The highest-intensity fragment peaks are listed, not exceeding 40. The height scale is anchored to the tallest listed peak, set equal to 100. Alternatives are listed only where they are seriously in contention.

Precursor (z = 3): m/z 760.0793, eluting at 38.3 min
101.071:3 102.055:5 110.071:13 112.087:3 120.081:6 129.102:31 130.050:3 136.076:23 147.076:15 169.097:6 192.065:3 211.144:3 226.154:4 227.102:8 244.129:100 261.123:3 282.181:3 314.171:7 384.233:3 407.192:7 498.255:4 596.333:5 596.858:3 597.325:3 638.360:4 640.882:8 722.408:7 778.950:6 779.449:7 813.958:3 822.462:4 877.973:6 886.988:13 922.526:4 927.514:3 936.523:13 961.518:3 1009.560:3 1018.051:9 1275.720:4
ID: VQRPDTKHLSLPAISEVYPQ
Match confidence: 0.90
Mods: none; Bonds covered: 9 of 19; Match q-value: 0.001; From protein: Allergen Cr-PI (LOC103514781, A0A1S4EI64); Location: 149-168
What each peak is:
ion	m/z
immonium Q	101.071
immonium E	102.055
immonium H	110.071
immonium R-NH3	112.087
y1-NH3	130.050
immonium Y	136.076
y1	147.076
internal-PA	169.097
internal-LP	211.144
y2-NH3	227.102
y2	244.129
internal-YP	261.123
internal-LPA	282.181
b3	384.233
y3	407.192
internal-PAISE	498.255
internal-PAISEV	597.325
b11 2+	638.360
b13 2+	722.408
b14 2+	778.950
b14 2+ isotope	779.449
b15-NH3 2+	813.958
b15 2+	822.462
b16-H2O 2+	877.973
b16 2+	886.988
b17-H2O 2+	927.514
b17 2+	936.523
b18 2+	1018.051
b11	1275.720

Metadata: The material is from Diaphorina citri. No enzymatic digestion preceded the measurement of these peptides. What were the spectra measured on? Orbitrap Fusion Lumos.